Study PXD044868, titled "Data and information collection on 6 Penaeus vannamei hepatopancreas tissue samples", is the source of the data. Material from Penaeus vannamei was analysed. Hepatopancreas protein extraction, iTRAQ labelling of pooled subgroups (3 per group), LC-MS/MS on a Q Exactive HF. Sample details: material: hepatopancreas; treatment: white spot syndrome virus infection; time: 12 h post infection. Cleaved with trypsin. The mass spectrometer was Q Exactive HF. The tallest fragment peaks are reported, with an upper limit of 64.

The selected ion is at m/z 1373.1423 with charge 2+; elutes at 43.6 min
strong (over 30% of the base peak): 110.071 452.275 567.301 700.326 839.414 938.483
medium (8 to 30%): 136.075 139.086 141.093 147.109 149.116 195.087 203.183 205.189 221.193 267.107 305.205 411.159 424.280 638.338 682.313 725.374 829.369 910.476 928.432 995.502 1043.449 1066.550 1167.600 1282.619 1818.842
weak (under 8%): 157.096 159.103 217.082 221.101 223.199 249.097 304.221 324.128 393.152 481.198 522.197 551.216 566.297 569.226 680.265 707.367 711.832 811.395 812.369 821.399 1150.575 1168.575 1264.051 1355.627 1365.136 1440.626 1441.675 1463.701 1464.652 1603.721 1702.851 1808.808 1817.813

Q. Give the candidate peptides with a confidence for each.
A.
  (itraq8)-FDASNVGATDTGYVDVEHGSESAL 99%

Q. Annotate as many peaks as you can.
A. 700.326 is y7 | 829.369 is y8 | 928.432 is y9 | 1043.449 is y10 | 452.275 is b1 | 567.301 is b2 | 638.338 is b3 | 725.374 is b4 | 839.414 is b5 | 938.483 is b6 | 995.502 is b7 | 1066.550 is b8 | 1167.600 is b9 | 1282.619 is b10 | 1603.721 is b13 | 1702.851 is b14 | 1817.813 is b15 | 682.313 is y7-H2O | 707.367 is b4-H2O | 821.399 is b5-H2O | 1150.575 is b9-NH3 | 424.280 is a1 | 157.096 is VG internal | 195.087 is HG internal | 217.082 is TD internal | 249.097 is EH-H2O internal | 267.107 is EH internal | 324.128 is EHG internal | 411.159 is EHGS internal | 481.198 is DVEH internal | 110.071 is immonium H | 136.075 is immonium Y

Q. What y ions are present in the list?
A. y7, y8, y9 and y10.

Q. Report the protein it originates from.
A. Cathepsin l (C7M84_007518, A0A423TC40), residues 310 to 333; the same sequence is also encoded elsewhere (other genes: 5).

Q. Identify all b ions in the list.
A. b1, b2, b3, b4, b5, b6, b7, b8, b9, b10, b13, b14 and b15.